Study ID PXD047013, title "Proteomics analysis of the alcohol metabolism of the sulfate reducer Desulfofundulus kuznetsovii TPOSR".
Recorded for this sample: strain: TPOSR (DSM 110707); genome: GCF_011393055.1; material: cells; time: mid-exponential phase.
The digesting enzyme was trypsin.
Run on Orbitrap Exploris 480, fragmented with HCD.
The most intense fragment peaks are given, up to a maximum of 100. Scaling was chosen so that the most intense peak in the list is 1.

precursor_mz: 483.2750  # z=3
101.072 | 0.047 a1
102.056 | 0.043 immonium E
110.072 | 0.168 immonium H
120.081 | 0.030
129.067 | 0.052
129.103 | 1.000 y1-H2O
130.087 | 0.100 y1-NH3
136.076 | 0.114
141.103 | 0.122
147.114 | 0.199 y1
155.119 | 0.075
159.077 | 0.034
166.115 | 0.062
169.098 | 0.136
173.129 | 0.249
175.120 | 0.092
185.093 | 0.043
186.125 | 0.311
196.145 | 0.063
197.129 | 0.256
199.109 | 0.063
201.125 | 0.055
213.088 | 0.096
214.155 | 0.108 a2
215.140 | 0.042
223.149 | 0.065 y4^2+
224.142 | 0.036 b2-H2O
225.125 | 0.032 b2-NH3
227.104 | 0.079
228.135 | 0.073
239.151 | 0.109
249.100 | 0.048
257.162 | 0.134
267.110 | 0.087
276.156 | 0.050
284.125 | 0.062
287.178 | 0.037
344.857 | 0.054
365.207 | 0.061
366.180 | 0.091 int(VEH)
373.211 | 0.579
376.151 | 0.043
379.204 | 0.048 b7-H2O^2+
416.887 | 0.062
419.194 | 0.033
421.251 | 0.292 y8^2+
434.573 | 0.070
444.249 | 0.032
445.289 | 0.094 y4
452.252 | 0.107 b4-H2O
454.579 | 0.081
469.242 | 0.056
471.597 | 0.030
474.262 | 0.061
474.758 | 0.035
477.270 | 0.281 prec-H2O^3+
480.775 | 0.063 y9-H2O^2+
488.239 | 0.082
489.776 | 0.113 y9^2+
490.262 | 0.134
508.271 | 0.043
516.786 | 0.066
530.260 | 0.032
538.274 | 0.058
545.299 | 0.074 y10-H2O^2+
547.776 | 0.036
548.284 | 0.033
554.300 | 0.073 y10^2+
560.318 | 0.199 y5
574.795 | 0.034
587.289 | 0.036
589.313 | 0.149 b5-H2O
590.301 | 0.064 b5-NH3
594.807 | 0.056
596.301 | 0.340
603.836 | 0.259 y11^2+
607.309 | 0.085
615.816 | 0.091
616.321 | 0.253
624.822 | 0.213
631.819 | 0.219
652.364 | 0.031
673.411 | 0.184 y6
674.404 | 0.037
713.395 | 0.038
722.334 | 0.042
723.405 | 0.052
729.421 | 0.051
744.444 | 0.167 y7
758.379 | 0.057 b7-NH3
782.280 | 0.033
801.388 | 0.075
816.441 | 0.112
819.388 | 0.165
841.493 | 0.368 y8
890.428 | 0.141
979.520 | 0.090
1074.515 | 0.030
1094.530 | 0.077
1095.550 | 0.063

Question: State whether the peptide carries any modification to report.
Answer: Negative.

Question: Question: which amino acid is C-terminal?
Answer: Residue: lysine (K).

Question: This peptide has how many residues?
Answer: The peptide has 13 residues.

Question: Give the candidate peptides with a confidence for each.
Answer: QIVEHPALDAARK - almost certain

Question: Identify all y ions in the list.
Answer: y1, y4, y5, y6, y7, y8, y9, y10 and y11.

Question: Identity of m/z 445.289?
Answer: The ion at m/z 445.289 is y4, corresponding to the last 4 residues (AARK), charge 1+.